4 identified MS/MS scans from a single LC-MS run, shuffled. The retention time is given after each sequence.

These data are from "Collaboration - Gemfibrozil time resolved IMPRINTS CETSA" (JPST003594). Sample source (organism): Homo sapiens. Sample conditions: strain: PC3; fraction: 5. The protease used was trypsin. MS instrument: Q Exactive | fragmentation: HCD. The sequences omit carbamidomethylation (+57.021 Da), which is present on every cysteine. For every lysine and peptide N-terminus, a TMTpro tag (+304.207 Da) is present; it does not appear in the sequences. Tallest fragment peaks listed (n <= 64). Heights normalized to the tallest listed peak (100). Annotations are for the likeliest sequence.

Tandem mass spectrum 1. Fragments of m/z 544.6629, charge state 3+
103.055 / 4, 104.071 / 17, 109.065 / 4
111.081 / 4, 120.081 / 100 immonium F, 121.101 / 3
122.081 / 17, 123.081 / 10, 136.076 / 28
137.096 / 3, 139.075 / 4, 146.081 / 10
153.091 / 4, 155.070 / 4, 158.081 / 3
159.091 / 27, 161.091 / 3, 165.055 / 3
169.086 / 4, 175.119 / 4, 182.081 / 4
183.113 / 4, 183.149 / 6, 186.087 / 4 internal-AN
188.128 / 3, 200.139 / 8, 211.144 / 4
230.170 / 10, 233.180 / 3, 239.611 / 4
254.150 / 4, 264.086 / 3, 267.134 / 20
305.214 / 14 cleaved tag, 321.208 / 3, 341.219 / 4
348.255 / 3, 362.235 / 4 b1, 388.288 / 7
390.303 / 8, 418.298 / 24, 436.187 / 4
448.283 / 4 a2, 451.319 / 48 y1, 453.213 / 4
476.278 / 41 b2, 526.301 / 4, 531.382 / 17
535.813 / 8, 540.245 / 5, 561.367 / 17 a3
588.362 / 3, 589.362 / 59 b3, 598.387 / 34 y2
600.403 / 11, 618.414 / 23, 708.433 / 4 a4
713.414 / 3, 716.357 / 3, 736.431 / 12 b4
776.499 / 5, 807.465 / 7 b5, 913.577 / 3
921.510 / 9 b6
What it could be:
- GNIFANLFK [0.99]
Retention time: 68.5 min

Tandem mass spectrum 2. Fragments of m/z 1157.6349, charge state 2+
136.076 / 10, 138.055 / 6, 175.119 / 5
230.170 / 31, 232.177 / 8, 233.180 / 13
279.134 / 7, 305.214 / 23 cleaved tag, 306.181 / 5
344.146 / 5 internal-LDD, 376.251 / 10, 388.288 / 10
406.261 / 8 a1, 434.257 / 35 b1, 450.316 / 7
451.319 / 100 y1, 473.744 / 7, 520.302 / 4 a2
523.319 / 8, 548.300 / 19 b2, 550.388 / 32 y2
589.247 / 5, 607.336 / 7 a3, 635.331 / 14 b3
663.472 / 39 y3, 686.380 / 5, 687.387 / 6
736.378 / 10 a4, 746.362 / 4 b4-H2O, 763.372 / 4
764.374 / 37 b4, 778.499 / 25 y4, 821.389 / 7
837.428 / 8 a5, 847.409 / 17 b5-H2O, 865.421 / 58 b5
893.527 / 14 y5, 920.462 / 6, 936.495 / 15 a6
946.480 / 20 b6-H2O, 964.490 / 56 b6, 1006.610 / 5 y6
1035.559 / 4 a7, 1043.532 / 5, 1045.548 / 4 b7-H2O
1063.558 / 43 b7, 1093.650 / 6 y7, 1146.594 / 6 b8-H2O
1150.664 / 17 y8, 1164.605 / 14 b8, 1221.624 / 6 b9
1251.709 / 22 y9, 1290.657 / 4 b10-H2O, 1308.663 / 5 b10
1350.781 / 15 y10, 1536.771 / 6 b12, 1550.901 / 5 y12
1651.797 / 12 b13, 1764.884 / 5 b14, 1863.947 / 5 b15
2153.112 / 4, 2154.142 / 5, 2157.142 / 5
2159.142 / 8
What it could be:
- ENSETVVTGSLDDLVK [0.99]
Retention time: 60.4 min

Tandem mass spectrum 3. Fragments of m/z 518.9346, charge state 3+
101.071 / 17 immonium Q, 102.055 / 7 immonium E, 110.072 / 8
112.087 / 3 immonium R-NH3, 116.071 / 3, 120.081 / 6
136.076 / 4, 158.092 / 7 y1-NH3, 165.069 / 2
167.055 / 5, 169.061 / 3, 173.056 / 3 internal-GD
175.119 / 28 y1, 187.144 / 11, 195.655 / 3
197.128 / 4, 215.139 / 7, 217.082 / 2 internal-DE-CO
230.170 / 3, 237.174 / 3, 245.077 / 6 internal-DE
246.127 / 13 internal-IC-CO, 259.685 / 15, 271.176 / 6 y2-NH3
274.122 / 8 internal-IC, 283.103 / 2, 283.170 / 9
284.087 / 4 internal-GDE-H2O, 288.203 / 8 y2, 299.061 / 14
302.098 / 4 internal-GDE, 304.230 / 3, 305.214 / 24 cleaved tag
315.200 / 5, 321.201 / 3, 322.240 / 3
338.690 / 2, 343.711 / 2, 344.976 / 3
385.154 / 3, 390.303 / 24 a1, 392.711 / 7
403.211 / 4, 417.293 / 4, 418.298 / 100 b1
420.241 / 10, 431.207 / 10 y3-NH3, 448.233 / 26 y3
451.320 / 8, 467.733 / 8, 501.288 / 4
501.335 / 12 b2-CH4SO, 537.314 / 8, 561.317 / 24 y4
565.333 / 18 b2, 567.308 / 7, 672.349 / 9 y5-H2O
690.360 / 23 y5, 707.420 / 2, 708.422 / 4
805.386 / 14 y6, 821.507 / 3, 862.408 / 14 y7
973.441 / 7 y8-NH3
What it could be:
- LM[Oxidation]QGDEICLR [0.99]
Retention time: 45.9 min

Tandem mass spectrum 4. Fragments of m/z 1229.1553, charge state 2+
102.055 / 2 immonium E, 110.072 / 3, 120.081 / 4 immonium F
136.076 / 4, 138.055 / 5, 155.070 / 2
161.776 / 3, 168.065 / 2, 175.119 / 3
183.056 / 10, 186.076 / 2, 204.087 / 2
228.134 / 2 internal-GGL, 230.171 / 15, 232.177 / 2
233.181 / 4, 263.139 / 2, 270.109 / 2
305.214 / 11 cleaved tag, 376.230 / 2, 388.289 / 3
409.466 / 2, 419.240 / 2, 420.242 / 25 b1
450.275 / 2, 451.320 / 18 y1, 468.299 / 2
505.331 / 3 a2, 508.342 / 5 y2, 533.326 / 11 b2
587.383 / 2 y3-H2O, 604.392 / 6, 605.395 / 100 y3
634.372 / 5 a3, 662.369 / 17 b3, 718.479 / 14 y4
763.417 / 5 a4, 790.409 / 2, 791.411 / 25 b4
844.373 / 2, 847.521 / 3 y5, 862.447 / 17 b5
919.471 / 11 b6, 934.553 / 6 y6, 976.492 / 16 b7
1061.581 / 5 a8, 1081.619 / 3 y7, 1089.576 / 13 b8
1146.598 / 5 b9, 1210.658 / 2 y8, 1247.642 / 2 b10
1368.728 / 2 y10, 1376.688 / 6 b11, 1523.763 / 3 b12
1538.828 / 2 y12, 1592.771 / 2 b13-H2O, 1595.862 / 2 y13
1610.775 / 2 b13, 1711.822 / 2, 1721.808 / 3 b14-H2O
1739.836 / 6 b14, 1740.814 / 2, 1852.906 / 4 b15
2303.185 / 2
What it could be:
- DLEEAGGLGTEFSELPGK [0.99]
Retention time: 64.0 min